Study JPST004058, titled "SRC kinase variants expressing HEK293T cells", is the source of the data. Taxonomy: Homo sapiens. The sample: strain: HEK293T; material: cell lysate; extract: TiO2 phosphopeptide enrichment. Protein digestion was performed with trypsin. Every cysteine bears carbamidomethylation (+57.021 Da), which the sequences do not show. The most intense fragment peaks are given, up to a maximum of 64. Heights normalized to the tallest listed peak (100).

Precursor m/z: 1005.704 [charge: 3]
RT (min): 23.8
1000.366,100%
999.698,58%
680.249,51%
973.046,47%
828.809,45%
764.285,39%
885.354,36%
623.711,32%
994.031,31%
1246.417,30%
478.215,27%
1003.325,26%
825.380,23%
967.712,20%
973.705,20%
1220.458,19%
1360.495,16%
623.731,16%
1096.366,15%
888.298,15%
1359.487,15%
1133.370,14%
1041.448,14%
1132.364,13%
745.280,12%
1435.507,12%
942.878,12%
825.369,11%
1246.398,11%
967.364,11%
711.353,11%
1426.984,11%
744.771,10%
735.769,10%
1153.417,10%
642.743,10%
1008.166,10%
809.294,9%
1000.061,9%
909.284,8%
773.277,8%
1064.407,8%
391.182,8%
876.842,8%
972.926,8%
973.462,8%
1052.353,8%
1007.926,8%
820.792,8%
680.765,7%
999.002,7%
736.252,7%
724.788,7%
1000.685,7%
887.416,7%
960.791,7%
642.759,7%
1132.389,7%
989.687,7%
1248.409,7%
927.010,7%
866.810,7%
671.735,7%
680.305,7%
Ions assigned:
ion	m/z
y3 +DEK	391.182
y4 +S	478.215
y6 +S(+79.97)Q	773.277
y7 +D	888.298
y8 +D	1003.325
y9 +E	1132.364
y10 +N	1246.417
y10(2+)	623.711
y11 +L	1359.487
y11(2+)	680.249
y12(2+) +E	744.771
y13(2+) +E	809.294
y16(2+) +EY(+79.97)N	1052.353
b8	825.369
b10 +SE	1041.448
b11(2+) +Y(+79.97)	642.743
b13(2+) +NE	764.285
b14(2+) +E	828.809
b15(2+) +L	885.354
b18(2+) +NED	1064.407
y11-NH3(2+)	671.735
y12-H2O(2+)	735.769
y12-NH3(2+)	736.252
b15-NH3(2+)	876.842
b21-H3PO4(2+)	1220.458
p-H3PO4(3+)	973.046
p-H2O(3+)	999.698
y9 iso1	1133.370
y11 iso1	1360.495
ID: HSTSPSLDSEY(+79.97)NEELNEDDS(+79.97)QSDEK (0.95)
Elemental formula: C114H173N31O61P2
Monoisotopic mass: 3014.0863 Da
Bond coverage: 14 of 24
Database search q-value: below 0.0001
Source protein: Replication factor C subunit 1 (RFC1, P35251)
Location: 1085-1109
Protein's organism: Homo sapiens
Neutral mass: 3014.090 Da
Stretches of unproven order: H1-D8, S20-Q21, D23-K25